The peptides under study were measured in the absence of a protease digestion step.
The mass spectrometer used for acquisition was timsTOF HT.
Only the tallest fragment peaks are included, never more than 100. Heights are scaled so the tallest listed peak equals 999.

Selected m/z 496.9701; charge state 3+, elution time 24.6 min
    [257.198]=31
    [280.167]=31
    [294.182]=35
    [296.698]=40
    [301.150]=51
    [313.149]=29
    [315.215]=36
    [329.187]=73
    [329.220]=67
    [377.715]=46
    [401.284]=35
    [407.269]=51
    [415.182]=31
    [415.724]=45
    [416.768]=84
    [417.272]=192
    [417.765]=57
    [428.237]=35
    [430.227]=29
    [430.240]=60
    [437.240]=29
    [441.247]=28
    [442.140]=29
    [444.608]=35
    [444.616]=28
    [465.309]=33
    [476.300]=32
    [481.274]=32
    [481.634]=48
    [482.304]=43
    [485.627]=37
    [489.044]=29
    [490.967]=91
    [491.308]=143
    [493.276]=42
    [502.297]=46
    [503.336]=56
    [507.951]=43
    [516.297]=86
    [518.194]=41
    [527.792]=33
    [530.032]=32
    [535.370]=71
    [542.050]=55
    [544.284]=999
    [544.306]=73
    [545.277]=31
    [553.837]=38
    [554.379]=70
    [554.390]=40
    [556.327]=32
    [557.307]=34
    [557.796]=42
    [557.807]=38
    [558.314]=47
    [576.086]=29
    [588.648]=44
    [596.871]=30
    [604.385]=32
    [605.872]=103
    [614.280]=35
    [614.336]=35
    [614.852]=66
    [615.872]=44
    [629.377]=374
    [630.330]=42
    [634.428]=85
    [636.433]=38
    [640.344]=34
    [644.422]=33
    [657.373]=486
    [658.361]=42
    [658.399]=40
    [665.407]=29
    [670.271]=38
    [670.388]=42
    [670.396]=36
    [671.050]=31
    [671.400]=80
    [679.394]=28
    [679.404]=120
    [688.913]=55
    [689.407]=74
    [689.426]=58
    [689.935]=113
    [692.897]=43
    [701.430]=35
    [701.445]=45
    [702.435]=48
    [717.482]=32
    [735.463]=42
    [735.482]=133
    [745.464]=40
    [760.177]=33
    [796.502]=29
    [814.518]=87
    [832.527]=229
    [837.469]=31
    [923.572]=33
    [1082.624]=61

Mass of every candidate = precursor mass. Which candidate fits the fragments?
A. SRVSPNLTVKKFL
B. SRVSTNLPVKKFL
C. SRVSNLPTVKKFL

SRVSNLPTVKKFL, option C. Matches (b and y ions) = 11 for A, 9 for B and 16 for C.

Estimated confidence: 99%
Fragment ions:
* 257.20 = int. KK
* 301.15 = int. VSN
* 315.22 = a3+
* 329.19 = b6++
* 329.22 = int. TVK
* 377.72 = b7++
* 407.27 = y3+
* 416.77 = y7++
* 428.24 = b8++
* 430.24 = b4+
* 490.97 = p-H2O+++
* 503.34 = int. VKKF
* 535.37 = y4+
* 544.28 = b5+
* 596.87 = b11-H2O++
* 605.87 = b11++
* 629.38 = a6+
* 634.43 = y5+
* 640.34 = b6-NH3+
* 657.37 = b6+
* 670.40 = b12-H2O++
* 679.40 = b12++
* 701.43 = y12++
* 735.48 = y6+
* 814.52 = y7-H2O+
* 832.53 = y7+
* 837.47 = b8-H2O+
* 1082.62 = b10+